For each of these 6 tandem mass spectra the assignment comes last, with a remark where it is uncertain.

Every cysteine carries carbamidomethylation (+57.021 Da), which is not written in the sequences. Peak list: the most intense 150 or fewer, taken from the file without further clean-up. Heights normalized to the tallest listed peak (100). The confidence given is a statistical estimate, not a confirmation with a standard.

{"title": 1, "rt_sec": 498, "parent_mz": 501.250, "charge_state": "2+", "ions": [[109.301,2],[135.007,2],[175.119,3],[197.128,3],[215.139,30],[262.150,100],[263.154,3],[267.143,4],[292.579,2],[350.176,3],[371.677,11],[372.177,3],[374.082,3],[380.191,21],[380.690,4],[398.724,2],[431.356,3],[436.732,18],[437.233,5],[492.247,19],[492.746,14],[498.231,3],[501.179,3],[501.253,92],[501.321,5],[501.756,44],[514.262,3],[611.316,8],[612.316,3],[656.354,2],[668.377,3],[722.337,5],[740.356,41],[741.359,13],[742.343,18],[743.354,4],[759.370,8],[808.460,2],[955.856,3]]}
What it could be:
1. (+43.01)-MSELVHSR (leaning, 80%)
Fragment annotation: y1 = 175.119, y2 = 262.150, b6-18 = 722.337, prec-18(2+) = 492.247, y2 M+1 = 263.154, prec-18(2+) M+1 = 492.746

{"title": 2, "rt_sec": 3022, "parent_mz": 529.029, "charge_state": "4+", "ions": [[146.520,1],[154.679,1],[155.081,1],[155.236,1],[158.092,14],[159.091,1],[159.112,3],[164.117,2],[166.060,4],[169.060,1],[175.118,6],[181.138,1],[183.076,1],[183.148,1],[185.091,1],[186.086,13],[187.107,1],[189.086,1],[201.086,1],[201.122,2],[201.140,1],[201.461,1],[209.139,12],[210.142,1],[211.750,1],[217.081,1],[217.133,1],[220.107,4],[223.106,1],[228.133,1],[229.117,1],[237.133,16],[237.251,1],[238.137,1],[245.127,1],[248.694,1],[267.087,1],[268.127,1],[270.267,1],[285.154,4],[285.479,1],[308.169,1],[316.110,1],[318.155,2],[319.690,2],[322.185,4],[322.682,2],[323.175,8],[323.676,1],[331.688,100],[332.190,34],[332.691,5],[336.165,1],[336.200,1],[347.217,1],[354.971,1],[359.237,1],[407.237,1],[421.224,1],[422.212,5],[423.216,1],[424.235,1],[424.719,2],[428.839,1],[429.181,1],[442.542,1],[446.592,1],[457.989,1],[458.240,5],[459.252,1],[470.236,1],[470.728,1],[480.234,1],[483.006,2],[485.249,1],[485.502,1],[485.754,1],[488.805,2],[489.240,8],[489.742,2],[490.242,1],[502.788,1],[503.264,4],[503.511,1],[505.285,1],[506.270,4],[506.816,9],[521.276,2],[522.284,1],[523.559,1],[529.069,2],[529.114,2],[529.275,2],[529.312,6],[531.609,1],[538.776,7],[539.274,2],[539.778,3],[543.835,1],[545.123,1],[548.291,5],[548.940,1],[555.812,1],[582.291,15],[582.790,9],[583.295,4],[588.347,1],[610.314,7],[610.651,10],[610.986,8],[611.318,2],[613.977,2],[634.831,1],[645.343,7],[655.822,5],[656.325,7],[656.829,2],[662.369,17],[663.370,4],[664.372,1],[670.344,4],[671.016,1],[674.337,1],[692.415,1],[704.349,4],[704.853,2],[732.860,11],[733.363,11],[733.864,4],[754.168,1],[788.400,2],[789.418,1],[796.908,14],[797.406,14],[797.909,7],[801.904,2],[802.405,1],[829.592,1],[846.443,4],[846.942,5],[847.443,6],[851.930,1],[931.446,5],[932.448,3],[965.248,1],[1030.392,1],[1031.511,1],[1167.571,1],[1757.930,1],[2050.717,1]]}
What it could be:
1. NAVHVKGPFSVEADPSRFR (confident, 99%)
Protein's organism: Homo sapiens; Residues whose order the peaks leave open: N1-A2, A13-D14, P15-R17
Fragment annotation: y1 = 175.118, y2 = 322.185, y5 = 662.369, y5(2+) = 331.688, y7(2+) = 424.719, y8(2+) = 489.240, y9(2+) = 538.776, y10(2+) = 582.291, y11(2+) = 655.822, y12(2+) = 704.349, y13(2+) = 732.860, y14(2+) = 796.908, y14(3+) = 531.609, y15(2+) = 846.443, y16(3+) = 610.314, y16(4+) = 457.989, b2 = 186.086, b3 = 285.154, b4 = 422.212, b5 = 521.276, y4-17 = 548.291, y5-17 = 645.343, y5-18(2+) = 322.682, y5-17(2+) = 323.175, y8-18(2+) = 480.234, y14-17(2+) = 788.400, b2-17 = 169.060, b3-17 = 268.127, b5-18 = 503.264, a2 = 158.092, internal GP = 155.081, internal SV-28 = 159.112, internal EA-18 = 183.076, internal PS = 185.091, internal SV = 187.107, internal EA = 201.086, internal VE-28 = 201.122, internal VH-28 = 209.139, internal PF-28 = 217.133, internal VE = 229.117, internal VH = 237.133, internal PF = 245.127, internal AVH = 308.169, internal EAD = 316.110, internal VHV = 336.200, internal AVHV = 407.237, internal VH-28 M+1 = 210.142, internal VH M+1 = 238.137, y5-17(2+) M+1 = 323.676, y5(2+) M+1 = 332.190, y5(2+) M+2 = 332.691, b4 M+1 = 423.216, y8(2+) M+1 = 489.742, y8(2+) M+2 = 490.242, y9(2+) M+1 = 539.274, y10(2+) M+1 = 582.790, y10(2+) M+2 = 583.295, y16(3+) M+1 = 610.651, y16(3+) M+2 = 610.986, y16(3+) M+3 = 611.318, y11(2+) M+1 = 656.325, y11(2+) M+2 = 656.829, y5 M+1 = 663.370, y5 M+2 = 664.372, y12(2+) M+1 = 704.853, y13(2+) M+1 = 733.363, y13(2+) M+2 = 733.864, y14(2+) M+1 = 797.406, y14(2+) M+2 = 797.909, y15(2+) M+1 = 846.942, y15(2+) M+2 = 847.443

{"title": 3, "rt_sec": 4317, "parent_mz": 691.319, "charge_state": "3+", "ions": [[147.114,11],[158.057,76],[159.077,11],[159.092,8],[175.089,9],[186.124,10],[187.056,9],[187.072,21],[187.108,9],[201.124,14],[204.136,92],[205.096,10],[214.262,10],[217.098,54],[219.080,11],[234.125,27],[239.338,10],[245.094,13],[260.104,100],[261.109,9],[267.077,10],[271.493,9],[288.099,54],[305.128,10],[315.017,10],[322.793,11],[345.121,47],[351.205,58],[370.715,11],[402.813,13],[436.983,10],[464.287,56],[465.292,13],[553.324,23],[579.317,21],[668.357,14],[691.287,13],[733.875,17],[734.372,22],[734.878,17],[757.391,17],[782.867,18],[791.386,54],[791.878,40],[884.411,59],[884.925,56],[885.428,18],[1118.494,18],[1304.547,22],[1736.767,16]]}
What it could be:
1. (+43.01)-NFGEDMDDERLKDLFGK (confident, 99%)
Residues whose order the peaks leave open: G3-E4, E9-K12
Fragment annotation: y1 = 147.114, y2 = 204.136, y3 = 351.205, y4 = 464.287, y5 = 579.317, y9(2+) = 553.324, y11(2+) = 668.357, y12(2+) = 733.875, y13(2+) = 791.386, y15(2+) = 884.411, b1 = 158.057, b2 = 305.128, y2-18 = 186.124, y2-17 = 187.108, y13-17(2+) = 782.867, b2-17 = 288.099, b3-17 = 345.121, internal GE-28 = 159.077, internal GE = 187.072, internal FG = 205.096, y4 M+1 = 465.292, y12(2+) M+1 = 734.372, y12(2+) M+2 = 734.878

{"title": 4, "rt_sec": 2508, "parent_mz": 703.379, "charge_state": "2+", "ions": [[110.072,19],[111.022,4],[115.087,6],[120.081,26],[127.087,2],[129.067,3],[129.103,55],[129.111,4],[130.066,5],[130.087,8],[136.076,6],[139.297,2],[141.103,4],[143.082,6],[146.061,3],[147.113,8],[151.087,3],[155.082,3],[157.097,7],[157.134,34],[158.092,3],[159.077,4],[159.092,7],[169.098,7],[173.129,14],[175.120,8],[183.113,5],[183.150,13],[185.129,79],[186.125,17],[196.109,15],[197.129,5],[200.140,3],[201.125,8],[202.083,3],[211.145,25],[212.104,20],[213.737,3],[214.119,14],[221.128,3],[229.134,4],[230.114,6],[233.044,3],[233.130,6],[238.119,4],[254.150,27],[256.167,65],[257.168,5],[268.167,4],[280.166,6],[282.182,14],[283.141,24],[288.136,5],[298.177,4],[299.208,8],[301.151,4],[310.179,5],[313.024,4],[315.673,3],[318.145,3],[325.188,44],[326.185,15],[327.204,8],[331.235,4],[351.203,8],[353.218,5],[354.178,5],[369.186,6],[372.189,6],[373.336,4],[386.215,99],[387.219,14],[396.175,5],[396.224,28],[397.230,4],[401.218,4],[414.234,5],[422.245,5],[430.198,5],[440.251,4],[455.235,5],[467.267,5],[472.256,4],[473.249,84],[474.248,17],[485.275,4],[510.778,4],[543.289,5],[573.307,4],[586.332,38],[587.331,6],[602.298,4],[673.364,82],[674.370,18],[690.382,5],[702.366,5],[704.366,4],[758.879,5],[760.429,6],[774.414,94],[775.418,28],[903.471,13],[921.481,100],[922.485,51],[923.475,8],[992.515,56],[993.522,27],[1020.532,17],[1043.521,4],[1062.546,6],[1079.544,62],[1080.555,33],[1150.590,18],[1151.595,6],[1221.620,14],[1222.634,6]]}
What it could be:
1. LAAASAFTSLSPGGR (confident, 99%)
Protein's organism: Homo sapiens; Residues whose order the peaks leave open: L1-A2, P12-G14
Fragment annotation: y1 = 175.120, y4 = 386.215, y5 = 473.249, y6 = 586.332, y7 = 673.364, y8 = 774.414, y9 = 921.481, y10 = 992.515, y11 = 1079.544, y12 = 1150.590, y13 = 1221.620, b2 = 185.129, b3 = 256.167, b4 = 327.204, b5 = 414.234, b6 = 485.275, b11 = 1020.532, y1-17 = 158.092, y4-17 = 369.186, y5-18 = 455.235, y9-18 = 903.471, b5-18 = 396.224, b6-18 = 467.267, a2 = 157.134, a4 = 299.208, internal AA-28 = 115.087, internal PG-28 = 127.087, internal AA = 143.082, internal PG = 155.082, internal AS = 159.077, internal SL-28 = 173.129, internal SL-18 = 183.113, internal SL = 201.125, internal PGG = 212.104, internal AAA = 214.119, internal AAS = 230.114, internal LSP-18 = 280.166, internal LSP = 298.177, internal AAAS = 301.151, imm(F) = 120.081, b3 M+1 = 257.168, y4 M+1 = 387.219, b5-18 M+1 = 397.230, y5 M+1 = 474.248, y6 M+1 = 587.331, y7 M+1 = 674.370, y8 M+1 = 775.418, y9 M+1 = 922.485, y10 M+1 = 993.522, y11 M+1 = 1080.555, y12 M+1 = 1151.595

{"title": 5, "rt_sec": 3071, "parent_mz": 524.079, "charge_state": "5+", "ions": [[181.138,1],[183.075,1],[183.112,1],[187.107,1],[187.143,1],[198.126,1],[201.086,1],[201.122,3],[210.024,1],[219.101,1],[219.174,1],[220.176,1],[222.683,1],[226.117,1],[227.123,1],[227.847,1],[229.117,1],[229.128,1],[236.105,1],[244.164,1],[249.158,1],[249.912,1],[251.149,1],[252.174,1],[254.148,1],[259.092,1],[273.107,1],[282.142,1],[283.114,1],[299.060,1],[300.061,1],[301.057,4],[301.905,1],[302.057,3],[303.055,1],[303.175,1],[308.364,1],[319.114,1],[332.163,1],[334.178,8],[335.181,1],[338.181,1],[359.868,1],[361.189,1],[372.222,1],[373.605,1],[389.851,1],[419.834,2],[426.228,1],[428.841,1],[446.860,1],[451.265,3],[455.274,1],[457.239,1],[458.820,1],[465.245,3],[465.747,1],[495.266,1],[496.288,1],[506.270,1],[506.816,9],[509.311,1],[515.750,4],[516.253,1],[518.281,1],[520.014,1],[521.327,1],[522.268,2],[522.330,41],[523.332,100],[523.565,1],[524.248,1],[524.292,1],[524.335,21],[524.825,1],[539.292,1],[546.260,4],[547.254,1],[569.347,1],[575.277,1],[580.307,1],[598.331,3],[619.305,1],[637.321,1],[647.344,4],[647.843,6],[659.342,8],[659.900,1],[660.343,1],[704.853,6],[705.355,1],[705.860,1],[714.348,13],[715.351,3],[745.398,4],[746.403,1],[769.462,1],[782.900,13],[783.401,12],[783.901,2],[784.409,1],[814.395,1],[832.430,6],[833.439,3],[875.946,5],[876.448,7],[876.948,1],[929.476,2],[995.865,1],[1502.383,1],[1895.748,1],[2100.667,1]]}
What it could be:
1. EAVANKGPVSVGVDARHPSFFLYR (fairly confident, 90%)
Protein's organism: Homo sapiens; Residues whose order the peaks leave open: E1-A2, V3-V9, S10-V11, G12-V13, A15-H17, Y23-R24
Fragment annotation: y2 = 338.181, y3 = 451.265, y4 = 598.331, y5 = 745.398, y6 = 832.430, y7 = 929.476, y7(2+) = 465.245, y10(2+) = 647.344, y11(2+) = 704.853, y13(2+) = 782.900, y13(3+) = 522.268, y15(2+) = 875.946, b2 = 201.086, b2-18 = 183.075, b3-18 = 282.142, b11-17(2+) = 518.281, internal GPV = 254.148, y7(2+) M+1 = 465.747, y10(2+) M+1 = 647.843, y11(2+) M+1 = 705.355, y11(2+) M+2 = 705.860, y5 M+1 = 746.403, y13(2+) M+1 = 783.401, y13(2+) M+2 = 783.901, y13(2+) M+3 = 784.409, y6 M+1 = 833.439, y15(2+) M+1 = 876.448, y15(2+) M+2 = 876.948

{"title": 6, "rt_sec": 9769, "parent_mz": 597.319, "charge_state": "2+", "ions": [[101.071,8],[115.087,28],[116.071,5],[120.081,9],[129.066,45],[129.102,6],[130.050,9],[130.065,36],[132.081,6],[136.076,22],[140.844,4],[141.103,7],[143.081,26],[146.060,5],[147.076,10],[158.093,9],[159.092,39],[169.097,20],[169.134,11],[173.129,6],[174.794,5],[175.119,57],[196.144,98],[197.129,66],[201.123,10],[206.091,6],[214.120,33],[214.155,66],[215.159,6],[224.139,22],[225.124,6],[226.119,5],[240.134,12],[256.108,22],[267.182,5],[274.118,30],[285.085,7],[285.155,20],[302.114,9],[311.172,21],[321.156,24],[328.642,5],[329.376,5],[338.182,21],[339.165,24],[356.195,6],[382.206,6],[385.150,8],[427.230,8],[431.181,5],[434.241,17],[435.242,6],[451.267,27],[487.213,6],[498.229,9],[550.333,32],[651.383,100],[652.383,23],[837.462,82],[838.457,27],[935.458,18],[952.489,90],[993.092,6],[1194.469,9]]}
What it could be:
1. QIN(+0.98)WTVLYR (confident, 99%)
Protein's organism: Homo sapiens; Residues whose order the peaks leave open: Q1-I2
Fragment annotation: y1 = 175.119, y2 = 338.182, y3 = 451.267, y4 = 550.333, y5 = 651.383, y6 = 837.462, y7 = 952.489, y1-17 = 158.093, y2-17 = 321.156, y3-17 = 434.241, y7-17 = 935.458, b2-18 = 224.139, b2-17 = 225.124, b3-18 = 339.165, a1 = 101.071, a2 = 214.155, internal TV-28 = 173.129, internal TV = 201.123, internal N(+0.98)W-28 = 274.118, internal N(+0.98)W = 302.114, imm(Y) = 136.076, imm(W) = 159.092, a2 M+1 = 215.159, y3-17 M+1 = 435.242, y5 M+1 = 652.383

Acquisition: The sample is from Homo sapiens. Peptides were generated by digestion with trypsin. Fragmentation by HCD.